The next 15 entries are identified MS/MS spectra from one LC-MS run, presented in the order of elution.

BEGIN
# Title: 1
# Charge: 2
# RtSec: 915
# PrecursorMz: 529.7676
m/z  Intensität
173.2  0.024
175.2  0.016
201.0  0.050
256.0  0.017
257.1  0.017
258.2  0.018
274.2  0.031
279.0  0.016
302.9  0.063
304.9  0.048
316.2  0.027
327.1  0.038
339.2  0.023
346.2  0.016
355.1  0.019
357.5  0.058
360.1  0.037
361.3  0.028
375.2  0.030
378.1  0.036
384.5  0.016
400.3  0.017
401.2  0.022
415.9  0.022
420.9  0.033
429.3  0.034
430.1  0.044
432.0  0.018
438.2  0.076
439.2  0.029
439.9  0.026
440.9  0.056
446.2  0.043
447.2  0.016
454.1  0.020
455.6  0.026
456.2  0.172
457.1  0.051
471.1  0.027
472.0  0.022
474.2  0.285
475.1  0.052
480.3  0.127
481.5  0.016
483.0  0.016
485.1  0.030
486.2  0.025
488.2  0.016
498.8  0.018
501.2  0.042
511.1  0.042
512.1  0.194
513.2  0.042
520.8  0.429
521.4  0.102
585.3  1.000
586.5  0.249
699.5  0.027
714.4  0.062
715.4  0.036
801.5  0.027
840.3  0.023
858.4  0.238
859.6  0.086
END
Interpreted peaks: 360.1 y3 +NAR, 585.3 y6 +PGA, 714.4 y7 +E, 401.2 y8²⁺ +S, 858.4 y9 +G, 480.3 y10²⁺ +T, 474.2 b5, 840.3 y9-H2O, 327.1 b4-H2O, 456.2 b5-H2O, 173.2 a2, 520.8 precursor-H2O²⁺, 457.1 b5-H2O+i, 475.1 b5+i, 586.5 y6+i, 715.4 y7+i, 859.6 y9+i
Assignment: VTGSEPGANAR [99%]
Molecular formula: C42H71N15O17 | Protein: Carboxysome shell protein (BAE27_10680, A0A1E7YL28)

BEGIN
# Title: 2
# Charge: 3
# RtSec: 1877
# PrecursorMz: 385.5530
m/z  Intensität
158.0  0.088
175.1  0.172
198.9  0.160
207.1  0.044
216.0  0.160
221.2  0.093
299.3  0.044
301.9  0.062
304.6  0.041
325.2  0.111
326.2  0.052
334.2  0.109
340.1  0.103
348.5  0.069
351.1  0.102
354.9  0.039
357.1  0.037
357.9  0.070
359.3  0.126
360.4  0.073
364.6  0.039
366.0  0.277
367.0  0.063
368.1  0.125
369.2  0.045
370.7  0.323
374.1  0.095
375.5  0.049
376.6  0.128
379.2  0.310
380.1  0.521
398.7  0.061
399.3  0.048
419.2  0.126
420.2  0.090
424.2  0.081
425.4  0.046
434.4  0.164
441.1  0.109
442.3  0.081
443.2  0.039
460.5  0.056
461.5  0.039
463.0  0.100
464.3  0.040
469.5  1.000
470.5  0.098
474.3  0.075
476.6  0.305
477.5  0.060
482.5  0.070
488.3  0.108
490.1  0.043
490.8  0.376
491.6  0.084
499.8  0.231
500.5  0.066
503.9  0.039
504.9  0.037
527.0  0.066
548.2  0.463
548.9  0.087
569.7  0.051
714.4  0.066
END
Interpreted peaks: 175.1 y1 +R, 359.3 y3 +AL, 488.3 y4 +E, 714.4 y6 +PE, 357.9 y6²⁺, 499.8 y8²⁺ +QR, 441.1 b3 +RQR, 221.2 b3²⁺, 334.2 b5²⁺ +PE, 398.7 b6²⁺ +E, 434.4 b7²⁺ +A, 490.8 b8²⁺ +L, 158.0 y1-NH3, 424.2 b3-NH3, 325.2 b5-H2O²⁺
Assignment: RQRPEEALR [99%]
Molecular formula: C47H83N19O15

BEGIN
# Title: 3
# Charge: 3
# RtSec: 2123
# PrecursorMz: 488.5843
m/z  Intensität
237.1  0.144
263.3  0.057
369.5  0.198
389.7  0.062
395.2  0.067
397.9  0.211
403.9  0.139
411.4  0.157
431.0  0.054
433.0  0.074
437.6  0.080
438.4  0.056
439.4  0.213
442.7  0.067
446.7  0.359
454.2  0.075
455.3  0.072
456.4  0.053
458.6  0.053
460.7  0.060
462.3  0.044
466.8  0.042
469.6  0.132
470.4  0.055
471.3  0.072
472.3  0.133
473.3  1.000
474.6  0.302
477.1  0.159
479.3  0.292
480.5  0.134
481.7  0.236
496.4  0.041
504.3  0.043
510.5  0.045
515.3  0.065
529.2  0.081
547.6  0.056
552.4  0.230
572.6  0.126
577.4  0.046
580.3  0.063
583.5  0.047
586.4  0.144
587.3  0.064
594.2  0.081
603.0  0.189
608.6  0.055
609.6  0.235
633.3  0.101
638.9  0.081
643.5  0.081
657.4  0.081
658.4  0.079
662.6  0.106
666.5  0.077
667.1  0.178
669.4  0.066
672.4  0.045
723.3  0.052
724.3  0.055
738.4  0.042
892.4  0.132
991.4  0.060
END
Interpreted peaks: 473.3 y5, 237.1 y5²⁺, 572.6 y6 +V, 643.5 y7 +A, 603.0 y11²⁺, 667.1 y12²⁺ +Q, 411.4 b6²⁺, 892.4 b7 +A, 446.7 b7²⁺, 991.4 b8 +V, 496.4 b8²⁺, 580.3 b10²⁺ +PA
Assignment: MQRFEEAVPATGK [99%]
Molecular formula: C63H102N18O20S

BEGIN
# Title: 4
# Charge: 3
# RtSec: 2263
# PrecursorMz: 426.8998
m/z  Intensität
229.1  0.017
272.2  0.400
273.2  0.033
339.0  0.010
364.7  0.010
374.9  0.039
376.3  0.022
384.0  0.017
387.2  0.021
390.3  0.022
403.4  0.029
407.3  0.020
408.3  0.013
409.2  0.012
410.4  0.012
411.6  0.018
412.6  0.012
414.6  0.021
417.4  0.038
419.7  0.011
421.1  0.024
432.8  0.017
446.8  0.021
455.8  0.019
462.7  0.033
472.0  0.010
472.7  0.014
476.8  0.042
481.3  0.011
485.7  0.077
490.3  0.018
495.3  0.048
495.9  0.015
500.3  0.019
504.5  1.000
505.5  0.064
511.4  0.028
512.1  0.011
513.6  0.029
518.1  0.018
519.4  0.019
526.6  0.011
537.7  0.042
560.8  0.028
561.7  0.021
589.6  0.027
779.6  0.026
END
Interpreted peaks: 387.2 y3 +DPR, 560.8 y9²⁺, 390.3 b7²⁺, 446.8 b8²⁺ +L, 272.2 y2 or b3, 504.5 y8²⁺ or b9²⁺
Assignment: TGIQHELLDPR [99%]
Molecular formula: C55H91N17O18 | Protein: Ribonucleoside-diphosphate reductase (BAE27_00350, A0A1E7YRN8)

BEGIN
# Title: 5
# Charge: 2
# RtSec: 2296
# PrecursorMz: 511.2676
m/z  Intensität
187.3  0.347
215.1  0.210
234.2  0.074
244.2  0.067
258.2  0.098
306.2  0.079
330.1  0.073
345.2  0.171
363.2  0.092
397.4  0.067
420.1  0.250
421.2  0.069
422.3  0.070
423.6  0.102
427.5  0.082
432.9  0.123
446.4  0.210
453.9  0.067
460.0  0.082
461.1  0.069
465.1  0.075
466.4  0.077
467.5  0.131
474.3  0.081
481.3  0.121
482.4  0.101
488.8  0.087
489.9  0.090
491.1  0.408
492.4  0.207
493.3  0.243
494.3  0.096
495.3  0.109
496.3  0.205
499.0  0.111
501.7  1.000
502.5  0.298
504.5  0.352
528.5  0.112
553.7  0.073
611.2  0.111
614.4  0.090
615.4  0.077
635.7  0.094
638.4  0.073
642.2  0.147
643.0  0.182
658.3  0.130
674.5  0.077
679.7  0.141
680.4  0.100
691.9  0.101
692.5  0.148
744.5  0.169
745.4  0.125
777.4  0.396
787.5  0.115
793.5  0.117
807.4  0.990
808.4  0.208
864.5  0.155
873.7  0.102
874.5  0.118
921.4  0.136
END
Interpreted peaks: 492.4 y4, 692.5 y6 +EA, 807.4 y7 +D, 215.1 b2 +TL, 330.1 b3 +D, 474.3 y4-H2O, 674.5 y6-H2O, 744.5 b7-H2O, 187.3 a2, 808.4 y7+i
Assignment: TLDEAMTIK [95%]
Molecular formula: C43H76N10O16S | Protein: Iron-sulfur cluster assembly scaffold protein IscU (BAE27_13595, A0A1E7YX71)

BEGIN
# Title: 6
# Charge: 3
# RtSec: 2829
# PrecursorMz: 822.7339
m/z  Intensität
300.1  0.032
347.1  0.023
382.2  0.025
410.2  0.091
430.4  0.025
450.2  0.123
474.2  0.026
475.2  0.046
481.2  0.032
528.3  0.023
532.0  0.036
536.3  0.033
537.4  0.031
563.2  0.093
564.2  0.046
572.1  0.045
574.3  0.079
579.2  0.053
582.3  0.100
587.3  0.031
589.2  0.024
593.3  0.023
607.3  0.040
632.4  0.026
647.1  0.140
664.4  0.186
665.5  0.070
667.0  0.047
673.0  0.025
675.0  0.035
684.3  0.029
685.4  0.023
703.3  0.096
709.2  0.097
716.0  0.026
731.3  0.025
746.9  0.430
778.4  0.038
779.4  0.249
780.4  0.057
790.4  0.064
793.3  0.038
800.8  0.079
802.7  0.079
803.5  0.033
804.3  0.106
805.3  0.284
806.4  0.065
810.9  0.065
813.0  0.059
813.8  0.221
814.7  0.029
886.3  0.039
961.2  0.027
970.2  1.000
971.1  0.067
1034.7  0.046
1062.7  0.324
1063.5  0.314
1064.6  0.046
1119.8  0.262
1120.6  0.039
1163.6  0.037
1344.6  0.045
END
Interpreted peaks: 667.0 y10²⁺, 731.3 y11²⁺ +E, 970.2 y16²⁺, 647.1 y16³⁺, 1034.7 y17²⁺ +E, 1062.7 y18²⁺ +G, 709.2 y18³⁺, 1119.8 y19²⁺ +L, 746.9 y19³⁺, 528.3 b5, 810.9 b15²⁺, 607.3 b6-H2O, 779.4 b8-H2O, 703.3 y18-H2O³⁺ or y18-NH3³⁺, 780.4 b8-H2O+i
Assignment: EVLGEPATHAEMAQRYPEYFK [90%]
Molecular formula: C111H164N28O34S | Protein: Ribonucleoside-diphosphate reductase (BAE27_00350, A0A1E7YRN8)

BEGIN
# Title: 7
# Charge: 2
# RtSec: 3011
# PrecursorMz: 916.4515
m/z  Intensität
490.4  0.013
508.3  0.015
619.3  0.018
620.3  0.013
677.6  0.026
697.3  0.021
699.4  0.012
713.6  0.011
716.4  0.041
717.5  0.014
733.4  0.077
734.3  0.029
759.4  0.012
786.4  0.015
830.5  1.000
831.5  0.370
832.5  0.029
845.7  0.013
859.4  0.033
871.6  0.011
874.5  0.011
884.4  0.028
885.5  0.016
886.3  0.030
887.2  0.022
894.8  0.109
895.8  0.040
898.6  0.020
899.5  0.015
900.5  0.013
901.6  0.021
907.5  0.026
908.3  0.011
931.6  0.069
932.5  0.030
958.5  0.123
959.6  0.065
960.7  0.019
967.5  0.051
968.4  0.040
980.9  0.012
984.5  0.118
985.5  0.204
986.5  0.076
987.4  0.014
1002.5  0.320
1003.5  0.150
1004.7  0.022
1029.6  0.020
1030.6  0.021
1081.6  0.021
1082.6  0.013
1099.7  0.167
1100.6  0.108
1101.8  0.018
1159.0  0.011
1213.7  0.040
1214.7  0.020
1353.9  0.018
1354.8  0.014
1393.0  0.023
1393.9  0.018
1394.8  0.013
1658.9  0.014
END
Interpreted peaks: 508.3 y4, 830.5 y7 +PPQ, 931.6 y8 +T, 1099.7 y10 +PA, 1213.7 y11 +N, 901.6 b8, 884.4 b8-NH3, 984.5 b9-H2O, 985.5 b9-NH3, 1002.5 y9 or b9, 907.5 precursor-H2O²⁺, 831.5 y7+i, 885.5 b8-NH3+i, 932.5 y8+i, 986.5 b9-NH3+i, 1100.6 y10+i, 1214.7 y11+i
Assignment: FNIDENPATPPQYGIR [90%]
Molecular formula: C82H122N22O26 | Protein: Thioredoxin (BAE27_12765, A0A1E7YK87)

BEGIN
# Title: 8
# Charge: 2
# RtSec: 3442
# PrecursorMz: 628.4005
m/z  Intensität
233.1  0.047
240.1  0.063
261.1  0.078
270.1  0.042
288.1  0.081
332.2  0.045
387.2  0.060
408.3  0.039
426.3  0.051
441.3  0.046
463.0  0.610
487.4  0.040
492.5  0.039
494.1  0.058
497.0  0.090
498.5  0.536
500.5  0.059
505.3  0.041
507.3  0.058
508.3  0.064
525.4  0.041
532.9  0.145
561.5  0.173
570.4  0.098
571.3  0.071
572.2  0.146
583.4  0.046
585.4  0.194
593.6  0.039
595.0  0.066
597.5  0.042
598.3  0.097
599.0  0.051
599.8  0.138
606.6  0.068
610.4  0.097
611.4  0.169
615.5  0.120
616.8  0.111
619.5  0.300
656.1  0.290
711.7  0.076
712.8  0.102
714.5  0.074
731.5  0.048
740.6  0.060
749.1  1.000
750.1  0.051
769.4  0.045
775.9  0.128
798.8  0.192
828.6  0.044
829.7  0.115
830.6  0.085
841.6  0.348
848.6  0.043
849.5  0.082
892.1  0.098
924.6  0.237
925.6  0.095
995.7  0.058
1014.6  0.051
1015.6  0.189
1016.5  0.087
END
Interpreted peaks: 487.4 y4, 615.5 y5 +Q, 714.5 y6 +V, 924.6 y8 +PL, 463.0 y8²⁺, 995.7 y9 +A, 498.5 y9²⁺, 572.2 y10²⁺ +F, 261.1 b2 +LF, 332.2 b3 +A, 769.4 b7, 598.3 y5-NH3, 233.1 a2, 619.5 precursor-H2O²⁺, 925.6 y8+i
Assignment: LFAPLVQALRK [99%]
Molecular formula: C60H102N16O13

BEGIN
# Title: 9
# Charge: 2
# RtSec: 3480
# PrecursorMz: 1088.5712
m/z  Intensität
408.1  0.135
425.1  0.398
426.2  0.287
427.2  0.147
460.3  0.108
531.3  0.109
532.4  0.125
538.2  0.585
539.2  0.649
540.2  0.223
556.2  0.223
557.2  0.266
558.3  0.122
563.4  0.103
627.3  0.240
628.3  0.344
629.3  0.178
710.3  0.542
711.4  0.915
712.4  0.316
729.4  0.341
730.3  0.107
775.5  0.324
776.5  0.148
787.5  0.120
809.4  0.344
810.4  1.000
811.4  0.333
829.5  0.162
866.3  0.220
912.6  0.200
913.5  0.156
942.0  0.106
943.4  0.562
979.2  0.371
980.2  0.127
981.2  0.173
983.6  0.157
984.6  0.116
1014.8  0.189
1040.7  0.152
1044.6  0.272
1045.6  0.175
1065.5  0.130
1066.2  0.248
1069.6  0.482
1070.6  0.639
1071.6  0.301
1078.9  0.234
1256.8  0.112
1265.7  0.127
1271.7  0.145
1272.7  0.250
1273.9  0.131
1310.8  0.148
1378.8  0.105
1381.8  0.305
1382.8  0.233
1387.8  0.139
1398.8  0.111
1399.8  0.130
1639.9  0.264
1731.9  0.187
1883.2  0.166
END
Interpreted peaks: 981.2 y8, 1265.7 y11 +AGR, 1378.8 y12 +I, 1310.8 b14, 1639.9 b17 +TLD, 1883.2 b19 +QD, 942.0 b19²⁺, 866.3 y7 or y16²⁺
Assignment: SLGSTPAALIAGRDTLDQDFK [90%]
Molecular formula: C94H154N26O33 | Protein: Outer-membrane lipoprotein carrier protein (lolA, A0A1E7YSR3)

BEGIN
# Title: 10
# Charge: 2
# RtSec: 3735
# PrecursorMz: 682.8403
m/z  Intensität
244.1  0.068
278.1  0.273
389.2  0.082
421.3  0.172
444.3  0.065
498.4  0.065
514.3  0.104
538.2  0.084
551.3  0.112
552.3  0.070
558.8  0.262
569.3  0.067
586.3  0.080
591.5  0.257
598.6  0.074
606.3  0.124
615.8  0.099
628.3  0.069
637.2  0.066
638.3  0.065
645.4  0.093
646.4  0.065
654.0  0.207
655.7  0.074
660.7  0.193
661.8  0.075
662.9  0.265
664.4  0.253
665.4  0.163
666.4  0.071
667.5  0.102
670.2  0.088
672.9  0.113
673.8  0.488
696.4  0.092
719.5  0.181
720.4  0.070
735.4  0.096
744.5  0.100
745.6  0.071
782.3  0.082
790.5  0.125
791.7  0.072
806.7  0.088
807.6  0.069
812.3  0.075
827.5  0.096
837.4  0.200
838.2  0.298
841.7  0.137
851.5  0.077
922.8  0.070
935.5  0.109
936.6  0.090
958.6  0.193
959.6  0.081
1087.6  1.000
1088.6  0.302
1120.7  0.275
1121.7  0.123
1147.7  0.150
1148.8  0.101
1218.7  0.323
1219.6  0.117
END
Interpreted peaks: 278.1 y2 +MK, 538.2 y4 +ME, 841.7 y6 +RF, 421.3 y6²⁺, 514.3 y8²⁺ +AD, 827.5 b7, 958.6 b8 +M, 1087.6 b9 +E, 1218.7 b10 +M, 389.2 y3-H2O, 673.8 precursor-H2O²⁺, 959.6 b8+i, 1088.6 b9+i, 1219.6 b10+i
Assignment: [-17.0265]-QLLADRFMEMK [98%]
Molecular formula: C60H97N15O17S2 | Protein: RNA polymerase sigma factor RpoD (rpoD, A0A1E7YWU9)

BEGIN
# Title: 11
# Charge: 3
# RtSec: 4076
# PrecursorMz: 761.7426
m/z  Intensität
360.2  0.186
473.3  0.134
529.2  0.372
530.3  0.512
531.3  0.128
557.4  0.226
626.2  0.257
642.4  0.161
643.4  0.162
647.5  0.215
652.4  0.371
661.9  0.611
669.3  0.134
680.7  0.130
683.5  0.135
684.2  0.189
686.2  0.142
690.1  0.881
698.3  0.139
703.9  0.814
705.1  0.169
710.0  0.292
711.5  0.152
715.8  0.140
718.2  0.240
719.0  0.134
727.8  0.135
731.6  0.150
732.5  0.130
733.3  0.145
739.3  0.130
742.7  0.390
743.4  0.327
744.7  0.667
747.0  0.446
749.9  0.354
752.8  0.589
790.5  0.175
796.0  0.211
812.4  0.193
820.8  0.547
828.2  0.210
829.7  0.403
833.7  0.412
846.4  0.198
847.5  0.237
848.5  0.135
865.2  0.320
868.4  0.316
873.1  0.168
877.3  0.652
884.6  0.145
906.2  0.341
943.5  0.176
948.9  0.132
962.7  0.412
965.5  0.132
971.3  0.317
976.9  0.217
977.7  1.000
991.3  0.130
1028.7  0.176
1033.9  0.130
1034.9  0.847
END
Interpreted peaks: 360.2 y3 +GQR, 473.3 y4 +I, 530.3 y5 +G, 643.4 y6 +L, 744.7 y7 +T, 943.5 y9 +AQ, 752.8 y14²⁺, 829.7 y16²⁺ +GP, 865.2 y17²⁺ +A, 683.5 b8, 877.3 b18²⁺, 906.2 b19²⁺ +G, 962.7 b20²⁺ +I, 991.3 b21²⁺ +G, 661.9 b14-H2O²⁺, 531.3 y5+i
Assignment: GVPDSVAGPQLFTAAQTLGIGQR [90%]
Molecular formula: C100H163N29O32 | Protein: Cation-binding protein (BAE27_11685, A0A1E7YKK3)

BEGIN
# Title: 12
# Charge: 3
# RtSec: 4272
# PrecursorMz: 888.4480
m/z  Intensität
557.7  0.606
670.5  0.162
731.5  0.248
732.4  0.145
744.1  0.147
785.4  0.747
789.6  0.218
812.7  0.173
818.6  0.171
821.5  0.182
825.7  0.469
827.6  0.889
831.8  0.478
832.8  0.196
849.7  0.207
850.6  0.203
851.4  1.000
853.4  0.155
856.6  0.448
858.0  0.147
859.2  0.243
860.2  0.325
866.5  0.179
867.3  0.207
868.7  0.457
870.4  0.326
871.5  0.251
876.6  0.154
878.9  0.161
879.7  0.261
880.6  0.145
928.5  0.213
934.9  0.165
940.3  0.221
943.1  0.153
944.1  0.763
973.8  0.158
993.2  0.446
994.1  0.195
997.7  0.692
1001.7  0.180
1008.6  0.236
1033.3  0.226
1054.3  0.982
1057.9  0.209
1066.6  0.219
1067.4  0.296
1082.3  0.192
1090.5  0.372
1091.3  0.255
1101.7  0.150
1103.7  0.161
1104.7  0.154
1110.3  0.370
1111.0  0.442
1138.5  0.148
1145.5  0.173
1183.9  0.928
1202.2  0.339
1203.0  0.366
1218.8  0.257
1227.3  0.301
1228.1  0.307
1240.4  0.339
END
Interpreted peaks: 557.7 y5, 670.5 y6 +I, 928.5 y8 +EE, 731.5 y12²⁺, 825.7 y14²⁺ +GM, 940.3 y16²⁺ +TQ, 1033.3 y18²⁺ +DA, 1090.5 y19²⁺ +D, 1183.9 y20²⁺ +W, 1240.4 y21²⁺ +I, 785.4 b7, 868.7 b15²⁺, 997.7 b17²⁺ +EE, 1054.3 b18²⁺ +I, 1138.5 b20²⁺ +PA, 1203.0 b21²⁺ +E
Assignment: AIIWDDATQGMRFTEEEIPAELK [90%]
Molecular formula: C118H183N29O39S | Protein: Elongation factor G (fusA, A0A1E7YXP9)

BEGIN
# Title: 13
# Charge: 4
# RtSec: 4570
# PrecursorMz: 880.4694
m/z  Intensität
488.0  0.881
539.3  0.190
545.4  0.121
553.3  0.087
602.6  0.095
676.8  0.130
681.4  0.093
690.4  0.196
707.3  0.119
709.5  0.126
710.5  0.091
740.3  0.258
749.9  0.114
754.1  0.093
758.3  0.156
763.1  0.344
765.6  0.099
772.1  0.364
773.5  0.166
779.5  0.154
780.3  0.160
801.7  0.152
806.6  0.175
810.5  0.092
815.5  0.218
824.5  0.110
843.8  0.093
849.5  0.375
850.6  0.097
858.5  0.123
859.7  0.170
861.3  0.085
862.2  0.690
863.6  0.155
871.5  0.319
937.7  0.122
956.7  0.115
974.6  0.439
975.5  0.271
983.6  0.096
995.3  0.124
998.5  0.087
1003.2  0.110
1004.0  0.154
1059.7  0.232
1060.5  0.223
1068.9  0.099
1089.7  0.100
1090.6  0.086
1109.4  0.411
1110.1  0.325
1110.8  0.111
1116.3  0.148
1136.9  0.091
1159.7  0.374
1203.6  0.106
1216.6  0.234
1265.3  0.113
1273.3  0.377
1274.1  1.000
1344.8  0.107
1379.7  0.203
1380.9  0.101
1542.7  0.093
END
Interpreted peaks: 539.3 y5, 709.5 y7 +GI, 780.3 y8 +A, 974.6 y10 +PP, 488.0 y10²⁺, 1089.7 y11 +D, 545.4 y11²⁺, 1203.6 y12 +N, 602.6 y12²⁺, 1004.0 y30³⁺, 681.4 b7, 1003.2 b20²⁺, 1059.7 b21²⁺ +I, 1109.4 b22²⁺ +V, 1273.3 b25²⁺ +VND, 975.5 y10+i, 1090.6 y11+i
Assignment: LGEPLGNGMVQVLSGLRPGEIVVNDPPAGIGSGYR [90%]
Molecular formula: C154H252N44O48S | Protein: Efflux transporter periplasmic adaptor subunit (BAE27_11755, A0A1E7YKT4)

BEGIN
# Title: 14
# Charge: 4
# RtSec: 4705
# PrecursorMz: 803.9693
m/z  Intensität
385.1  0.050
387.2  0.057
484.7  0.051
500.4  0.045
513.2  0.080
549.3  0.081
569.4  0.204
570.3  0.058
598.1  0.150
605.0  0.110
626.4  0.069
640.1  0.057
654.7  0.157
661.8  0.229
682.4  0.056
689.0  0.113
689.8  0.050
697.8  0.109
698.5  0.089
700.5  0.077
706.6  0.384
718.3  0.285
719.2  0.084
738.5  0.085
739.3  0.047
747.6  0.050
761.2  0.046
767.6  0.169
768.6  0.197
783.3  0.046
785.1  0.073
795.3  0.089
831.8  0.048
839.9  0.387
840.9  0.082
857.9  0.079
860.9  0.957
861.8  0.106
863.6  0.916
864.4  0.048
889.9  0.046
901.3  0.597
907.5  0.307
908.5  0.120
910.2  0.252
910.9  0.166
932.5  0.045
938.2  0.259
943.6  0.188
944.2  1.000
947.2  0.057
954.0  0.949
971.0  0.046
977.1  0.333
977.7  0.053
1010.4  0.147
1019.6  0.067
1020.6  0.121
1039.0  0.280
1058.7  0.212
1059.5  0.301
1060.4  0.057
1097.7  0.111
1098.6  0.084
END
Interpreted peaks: 569.4 y11²⁺, 605.0 y12²⁺ +A, 767.6 y15²⁺ +VLI, 860.9 y17²⁺ +DA, 910.2 y18²⁺ +V, 954.0 y19²⁺ +S, 1010.4 y20²⁺ +L, 1058.7 y21²⁺ +P, 706.6 y21³⁺, 863.6 y25³⁺, 977.1 y28³⁺ +VQI, 385.1 b4, 626.4 b6 +QI, 1097.7 b10, 549.3 b10²⁺, 598.1 b11²⁺ +P, 697.8 b13²⁺ +LS, 747.6 b14²⁺ +V, 889.9 b17²⁺ +DAV, 513.2 b5 or y10²⁺, 795.3 b8-NH3 or y23-H2O³⁺, 839.9 y24³⁺ or b16²⁺, 901.3 y26³⁺ or y18-H2O²⁺, 1039.0 b20²⁺ or y30³⁺, 1098.6 b10+i
Assignment: VGEVQIADREPLSVDAVLIAIGVRPNVALAK [99%]
Molecular formula: C143H246N40O43

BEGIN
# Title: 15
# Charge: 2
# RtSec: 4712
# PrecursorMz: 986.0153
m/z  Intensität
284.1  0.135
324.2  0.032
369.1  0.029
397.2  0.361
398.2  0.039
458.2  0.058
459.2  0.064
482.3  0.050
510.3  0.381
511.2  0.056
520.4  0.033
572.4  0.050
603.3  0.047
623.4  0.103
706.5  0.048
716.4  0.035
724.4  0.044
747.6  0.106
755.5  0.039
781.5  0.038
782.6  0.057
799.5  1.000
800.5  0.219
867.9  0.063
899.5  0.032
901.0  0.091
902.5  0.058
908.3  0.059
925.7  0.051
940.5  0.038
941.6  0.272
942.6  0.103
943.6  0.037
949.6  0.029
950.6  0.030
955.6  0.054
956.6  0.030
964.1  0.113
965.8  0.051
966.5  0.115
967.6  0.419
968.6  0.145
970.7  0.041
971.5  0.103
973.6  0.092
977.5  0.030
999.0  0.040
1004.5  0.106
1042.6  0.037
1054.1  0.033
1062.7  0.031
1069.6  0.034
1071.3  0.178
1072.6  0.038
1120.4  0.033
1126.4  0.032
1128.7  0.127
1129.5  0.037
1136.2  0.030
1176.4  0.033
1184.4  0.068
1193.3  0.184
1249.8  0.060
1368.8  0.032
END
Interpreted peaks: 603.3 y5, 716.4 y6 +L, 902.5 y7 +W, 973.6 y8 +A, 1072.6 y9 +V, 901.0 y17²⁺, 950.6 y18²⁺ +V, 899.5 b10, 1069.6 b12 +VA, 1368.8 b14 +WL, 955.6 y8-H2O, 941.6 y18-H2O²⁺
Assignment: AVPSTAMGALVAWLGQQDR [90%]
Molecular formula: C86H139N25O26S

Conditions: Species of origin: Acidithiobacillus caldus. Recorded for this sample: strain: DSM 8584; genome: GCF_000175575.2; setting: axenic continuous culture, 38 °C; medium: Mackintosh basal salt medium with 5 mM potassium tetrathionate, pH 2.0. Protease: trypsin. Mass spectrometer: LTQ Orbitrap Elite. Fragmentation method: CID. Fragment masses are of low resolution, good to about 0.5 m/z.